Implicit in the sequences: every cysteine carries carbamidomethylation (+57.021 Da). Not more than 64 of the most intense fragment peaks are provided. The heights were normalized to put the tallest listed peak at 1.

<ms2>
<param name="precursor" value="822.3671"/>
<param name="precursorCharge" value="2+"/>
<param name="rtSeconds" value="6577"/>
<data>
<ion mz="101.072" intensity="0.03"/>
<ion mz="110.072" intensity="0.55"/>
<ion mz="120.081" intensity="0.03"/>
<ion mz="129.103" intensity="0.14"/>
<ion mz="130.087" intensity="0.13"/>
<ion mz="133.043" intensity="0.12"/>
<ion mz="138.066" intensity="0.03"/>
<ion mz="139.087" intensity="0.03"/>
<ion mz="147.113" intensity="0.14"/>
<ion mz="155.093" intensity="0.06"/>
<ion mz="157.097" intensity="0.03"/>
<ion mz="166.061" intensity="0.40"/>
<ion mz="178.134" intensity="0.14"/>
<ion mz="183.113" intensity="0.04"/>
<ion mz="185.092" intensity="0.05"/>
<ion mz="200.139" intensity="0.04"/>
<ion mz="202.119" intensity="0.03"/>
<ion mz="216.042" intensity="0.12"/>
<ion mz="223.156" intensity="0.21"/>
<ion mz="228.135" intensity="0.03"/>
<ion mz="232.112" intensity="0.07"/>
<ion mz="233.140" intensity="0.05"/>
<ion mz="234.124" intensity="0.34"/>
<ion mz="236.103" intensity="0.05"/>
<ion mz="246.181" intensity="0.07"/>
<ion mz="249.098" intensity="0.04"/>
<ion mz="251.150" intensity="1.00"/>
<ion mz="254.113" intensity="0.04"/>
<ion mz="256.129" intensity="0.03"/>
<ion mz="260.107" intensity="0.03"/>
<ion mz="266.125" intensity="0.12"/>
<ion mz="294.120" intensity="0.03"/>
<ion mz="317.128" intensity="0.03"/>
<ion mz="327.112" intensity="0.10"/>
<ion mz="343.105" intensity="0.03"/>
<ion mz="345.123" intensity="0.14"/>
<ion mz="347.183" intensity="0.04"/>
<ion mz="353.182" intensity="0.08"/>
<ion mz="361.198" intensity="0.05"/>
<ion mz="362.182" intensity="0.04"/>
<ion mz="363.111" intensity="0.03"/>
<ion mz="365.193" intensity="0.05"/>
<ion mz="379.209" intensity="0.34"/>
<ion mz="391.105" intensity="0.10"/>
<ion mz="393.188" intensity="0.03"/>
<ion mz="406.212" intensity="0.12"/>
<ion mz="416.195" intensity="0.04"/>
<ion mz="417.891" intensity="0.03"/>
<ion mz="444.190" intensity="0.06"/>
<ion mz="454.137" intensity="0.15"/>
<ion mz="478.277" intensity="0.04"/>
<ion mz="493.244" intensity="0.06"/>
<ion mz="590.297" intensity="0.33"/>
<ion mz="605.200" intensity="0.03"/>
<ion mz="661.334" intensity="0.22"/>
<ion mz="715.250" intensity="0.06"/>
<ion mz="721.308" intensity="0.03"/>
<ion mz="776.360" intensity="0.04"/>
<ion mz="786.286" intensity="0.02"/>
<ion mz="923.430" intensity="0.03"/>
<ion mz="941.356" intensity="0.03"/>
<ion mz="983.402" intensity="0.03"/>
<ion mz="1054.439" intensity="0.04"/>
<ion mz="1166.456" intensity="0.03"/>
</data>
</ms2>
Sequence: LHQVY(ph)FDAPSCVK
Confidence in the match: 99%
Modified residues: phosphorylation on Y5
Chemical formula: C71H107N18O23PS
Mass error: -1.1 ppm
Share of listed intensity explained: 74%
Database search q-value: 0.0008
Source protein: Synaptophysin (Syp, Q62277)
Protein positions: 77-89
Measured neutral mass: 1642.720 Da
Order taken from the database: L1-H2
Fragment assignments:
imm. Q 101.072
imm. H 110.072
imm. F 120.081
y1-H2O+ 129.103
y1-NH3+ 130.087
imm. C(cam) 133.043
y1+ 147.113
internal PS-CO 157.097
internal PS 185.092
internal QV-CO 200.139
imm. Y(ph) 216.042
a2+ 223.156
internal QV 228.135
internal CV-CO 232.112
b2-H2O+ 233.140
y2+ 246.181
b2+ 251.150
internal APS 256.129
internal CV 260.107
internal HQ 266.125
internal PSC-H2O 327.112
internal VY(ph) 343.105
internal PSC 345.123
b3-H2O+ 361.198
b3-NH3+ 362.182
internal Y(ph)F-CO 363.111
internal HQV 365.193
b3+ 379.209
internal Y(ph)F 391.105
y3+ 406.212
internal PSCV 444.190
b4+ 478.277
y4+ 493.244
y5+ 590.297
internal VY(ph)FD 605.200
y6+ 661.334
b5+ 721.308
y7+ 776.360
y8+ 923.430
b7+ 983.402
b8+ 1054.439
y9+ 1166.456

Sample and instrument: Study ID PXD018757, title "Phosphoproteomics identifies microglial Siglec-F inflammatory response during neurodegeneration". Organism(s): Mus musculus. Conditions of this sample: method: TMT labelled, phosphopeptide enrichment, LC-MS/MS; extract: phosphotyrosine enrichment. The enzyme used for digestion was trypsin. Fragmentation technique: HCD.